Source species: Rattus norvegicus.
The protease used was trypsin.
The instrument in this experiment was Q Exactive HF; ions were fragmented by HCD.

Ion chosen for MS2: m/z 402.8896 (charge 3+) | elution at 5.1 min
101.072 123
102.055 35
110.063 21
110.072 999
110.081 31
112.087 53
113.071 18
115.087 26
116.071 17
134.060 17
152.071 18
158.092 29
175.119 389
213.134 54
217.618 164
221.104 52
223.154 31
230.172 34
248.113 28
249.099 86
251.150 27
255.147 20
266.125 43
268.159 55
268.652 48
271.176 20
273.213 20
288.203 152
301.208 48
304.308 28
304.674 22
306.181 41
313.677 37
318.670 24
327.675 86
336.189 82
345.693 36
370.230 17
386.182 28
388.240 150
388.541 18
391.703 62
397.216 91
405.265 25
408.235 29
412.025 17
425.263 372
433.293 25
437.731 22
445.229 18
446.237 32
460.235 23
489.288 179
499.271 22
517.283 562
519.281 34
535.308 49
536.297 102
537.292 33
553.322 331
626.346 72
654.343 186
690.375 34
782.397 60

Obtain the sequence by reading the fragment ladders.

The precursor at m/z 402.8896, charge 3+, has a neutral mass of 1205.647 Da.

From a start of water plus a proton (19.018), the y ions read from the C-terminal end:
y1 175.119: +156.101 = R
y2 288.203: +113.084 = L/I
y3 425.263: +137.060 = H
y4 553.322: +128.059 = Q
y5 690.375: +137.053 = H
From the last y ion to the whole peptide (MH+): 516.28 = a gap that could be T + W, after taking off the terminal +229.16

Starting from a proton (1.007), the b series reads from the N-terminus:
b1 301.208: +300.201 = A with the terminal +229.16
b2 388.240: +87.032 = S
b3 517.283: +129.043 = E
b4 654.343: +137.060 = H
b5 782.397: +128.054 = Q
From the end of the b ladder to the whole peptide (MH+, less water): 406.25 = residues left unassigned

Peptide match (tmt)-ASEHQHIR; calc. mass 1205.647 Da. The steps do not tell L from I, so the letters chosen there are not shown by the ladders.

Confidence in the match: 99%
Labelled peaks:
ion	m/z
y1+	175.119
y2+	288.203
y3+	425.263
y3++	213.134
y4+	553.322
y5+	690.375
y5++	345.693
b1+	301.208
b2+	388.240
b3+	517.283
b4+	654.343
b4++	327.675
b5+	782.397
b5++	391.703
b6++	460.235
y1-NH3+	158.092
y2-NH3+	271.176
y3-NH3+	408.235
y4-H2O+	535.308
y4-NH3+	536.297
y4-NH3++	268.652
b2-H2O+	370.230
b3-H2O+	499.271
b4-H2O++	318.670
a1+	273.213
a3+	489.288
a4+	626.346
p-NH3+++	397.216
int. HI-CO	223.154
int. HI	251.150
int. HQ	266.125
immonium Q	101.072
immonium E	102.055
immonium H	110.072
immonium R-NH3	112.087
intact tag	230.172